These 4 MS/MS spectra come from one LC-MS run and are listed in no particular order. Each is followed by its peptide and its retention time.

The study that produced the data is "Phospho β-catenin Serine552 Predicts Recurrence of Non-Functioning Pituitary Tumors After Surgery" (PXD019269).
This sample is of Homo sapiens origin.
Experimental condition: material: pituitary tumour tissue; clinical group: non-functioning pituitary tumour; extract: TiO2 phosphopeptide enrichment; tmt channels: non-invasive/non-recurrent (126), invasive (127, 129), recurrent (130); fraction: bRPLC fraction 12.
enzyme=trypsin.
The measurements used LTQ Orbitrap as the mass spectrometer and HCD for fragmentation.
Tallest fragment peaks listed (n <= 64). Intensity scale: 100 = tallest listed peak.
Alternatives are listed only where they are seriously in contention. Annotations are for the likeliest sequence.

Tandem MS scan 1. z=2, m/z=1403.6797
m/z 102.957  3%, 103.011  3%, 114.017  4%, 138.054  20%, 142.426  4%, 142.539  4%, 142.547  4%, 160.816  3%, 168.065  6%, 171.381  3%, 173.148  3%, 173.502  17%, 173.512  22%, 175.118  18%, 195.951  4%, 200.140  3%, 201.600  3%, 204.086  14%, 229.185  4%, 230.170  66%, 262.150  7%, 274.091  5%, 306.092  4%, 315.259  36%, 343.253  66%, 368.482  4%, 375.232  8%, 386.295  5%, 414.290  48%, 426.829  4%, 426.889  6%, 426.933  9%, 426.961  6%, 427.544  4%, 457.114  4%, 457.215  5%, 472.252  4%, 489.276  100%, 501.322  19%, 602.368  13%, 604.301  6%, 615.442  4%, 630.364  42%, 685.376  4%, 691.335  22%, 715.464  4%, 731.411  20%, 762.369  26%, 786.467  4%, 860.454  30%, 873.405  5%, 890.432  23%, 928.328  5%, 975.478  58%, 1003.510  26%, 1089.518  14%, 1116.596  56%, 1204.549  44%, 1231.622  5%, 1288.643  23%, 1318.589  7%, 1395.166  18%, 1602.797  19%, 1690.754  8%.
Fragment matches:
175.118 y1
262.150 y2
375.232 y3
489.276 y4
604.301 y5
691.335 y6
762.369 y7
890.432 y8
1003.510 y9
1116.596 y10
1231.622 y11
1288.643 y12
1602.797 y15
343.253 b1
414.290 b2
501.322 b3
630.364 b4
731.411 b5
860.454 b6
975.478 b7
1089.518 b8
1204.549 b9
1318.589 b10
1690.754 b14
472.252 y4-NH3
873.405 y8-NH3
315.259 a1
386.295 a2
602.368 a4
1395.166 precursor-NH3(2+)
230.170 cleaved tag
ID: [+229.1629]-LASETEDNDNSLGDILQASDNLSR
ID confidence: 99%
Runners-up: none found
Eluted at 60.2 min

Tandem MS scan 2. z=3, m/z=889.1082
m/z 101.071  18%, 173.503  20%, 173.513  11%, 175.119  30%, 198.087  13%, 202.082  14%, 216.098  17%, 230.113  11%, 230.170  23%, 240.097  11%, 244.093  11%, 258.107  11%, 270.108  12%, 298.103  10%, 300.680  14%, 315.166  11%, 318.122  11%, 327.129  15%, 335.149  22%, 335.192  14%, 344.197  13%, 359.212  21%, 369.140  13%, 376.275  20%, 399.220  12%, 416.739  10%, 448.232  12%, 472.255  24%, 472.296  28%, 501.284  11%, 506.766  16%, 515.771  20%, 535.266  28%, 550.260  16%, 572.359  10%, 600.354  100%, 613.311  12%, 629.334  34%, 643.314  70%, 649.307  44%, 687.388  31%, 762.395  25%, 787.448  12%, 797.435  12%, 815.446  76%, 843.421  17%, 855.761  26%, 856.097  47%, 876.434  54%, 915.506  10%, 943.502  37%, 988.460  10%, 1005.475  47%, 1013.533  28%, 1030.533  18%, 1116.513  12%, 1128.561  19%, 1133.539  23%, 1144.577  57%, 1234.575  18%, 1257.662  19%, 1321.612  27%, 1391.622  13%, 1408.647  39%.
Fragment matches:
175.119 y1
335.149 y2
448.232 y3
535.266 y4
649.307 y5
762.395 y6
876.434 y7
1005.475 y8
1133.539 y9
1234.575 y10
1321.612 y11
1408.647 y12
359.212 b1
472.296 b2
600.354 b3
687.388 b4
815.446 b5
943.502 b6
1030.533 b7
1144.577 b8
1257.662 b9
318.122 y2-NH3
1116.513 y9-NH3
1391.622 y12-NH3
797.435 b5-H2O
572.359 a3
787.448 a5
915.506 a6
198.087 internal QS-H2O
202.082 internal SN
216.098 internal QS
230.113 internal TQ
240.097 internal QE-H2O
244.093 internal EN
258.107 internal QE
315.166 internal SNI
101.071 imm. Q
230.170 cleaved tag
ID: [+229.1629]-ELQSQQSNISSTQENLNSLC[+57.0215]R
ID confidence: 99%
Runners-up: none found
Eluted at 38.9 min

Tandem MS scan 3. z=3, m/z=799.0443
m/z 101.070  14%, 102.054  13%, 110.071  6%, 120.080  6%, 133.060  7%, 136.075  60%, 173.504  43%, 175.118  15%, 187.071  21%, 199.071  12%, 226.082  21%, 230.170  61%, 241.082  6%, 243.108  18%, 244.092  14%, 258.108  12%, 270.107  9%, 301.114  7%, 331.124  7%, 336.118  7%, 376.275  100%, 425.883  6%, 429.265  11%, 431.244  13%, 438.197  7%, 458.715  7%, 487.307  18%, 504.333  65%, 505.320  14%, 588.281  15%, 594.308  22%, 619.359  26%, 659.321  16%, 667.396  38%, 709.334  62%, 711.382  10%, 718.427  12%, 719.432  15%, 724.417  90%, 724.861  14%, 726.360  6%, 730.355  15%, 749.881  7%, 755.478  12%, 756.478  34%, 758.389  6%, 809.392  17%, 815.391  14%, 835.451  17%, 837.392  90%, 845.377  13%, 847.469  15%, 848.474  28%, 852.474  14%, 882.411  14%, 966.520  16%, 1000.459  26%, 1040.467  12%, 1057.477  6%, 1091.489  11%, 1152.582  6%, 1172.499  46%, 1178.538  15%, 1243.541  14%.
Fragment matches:
376.275 y1
504.333 y2
667.396 y3
724.417 y4
852.474 y5
966.520 y6
1152.582 y8
431.244 b2
594.308 b3
709.334 b4
837.392 b5
1000.459 b6
1057.477 b7
1172.499 b8
1243.541 b9
487.307 y2-NH3
835.451 y5-NH3
809.392 a5
187.071 internal DA
243.108 internal NQ
244.092 internal DQ
258.108 internal AGE
301.114 internal GEN
336.118 internal YGD
101.070 imm. Q
102.054 imm. E
136.075 imm. Y
230.170 cleaved tag
ID: [+229.1629]-SNYDQYGDAGENQGYQK[+229.1629]
ID confidence: 99%
Runners-up: none found
Eluted at 30.8 min

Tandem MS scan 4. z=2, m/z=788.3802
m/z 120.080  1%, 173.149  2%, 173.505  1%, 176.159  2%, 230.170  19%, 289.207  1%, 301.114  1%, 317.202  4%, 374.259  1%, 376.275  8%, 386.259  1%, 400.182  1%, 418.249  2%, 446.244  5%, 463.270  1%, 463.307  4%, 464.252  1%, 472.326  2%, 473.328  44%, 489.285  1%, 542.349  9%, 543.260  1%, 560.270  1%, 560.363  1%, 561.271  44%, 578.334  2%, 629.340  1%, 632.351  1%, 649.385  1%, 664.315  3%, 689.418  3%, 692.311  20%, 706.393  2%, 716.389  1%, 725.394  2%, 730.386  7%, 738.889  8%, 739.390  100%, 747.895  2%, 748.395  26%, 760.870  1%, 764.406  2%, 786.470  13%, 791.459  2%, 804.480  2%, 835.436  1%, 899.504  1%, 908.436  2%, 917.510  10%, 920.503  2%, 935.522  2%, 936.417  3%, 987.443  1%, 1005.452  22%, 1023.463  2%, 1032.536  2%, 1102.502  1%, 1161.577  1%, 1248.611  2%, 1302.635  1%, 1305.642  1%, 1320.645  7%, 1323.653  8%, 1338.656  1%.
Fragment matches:
376.275 y1
473.328 y2
317.202 b1
446.244 b2
561.271 b3
692.311 b4
542.349 y3-H3PO4
689.418 y4-H3PO4
786.470 y5-H3PO4
917.510 y6-H3PO4
1032.536 y7-H3PO4
1161.577 y8-H3PO4
543.260 b3-H2O
1005.452 b7-H3PO4
1102.502 b8-H3PO4
289.207 a1
418.249 a2
664.315 a4
739.390 precursor-H3PO4(2+)
120.080 imm. F
230.170 cleaved tag
ID: [+229.1629]-SEDMPFS[+79.9663]PK[+229.1629]
ID confidence: 99%
Runners-up: none found
Eluted at 43.7 min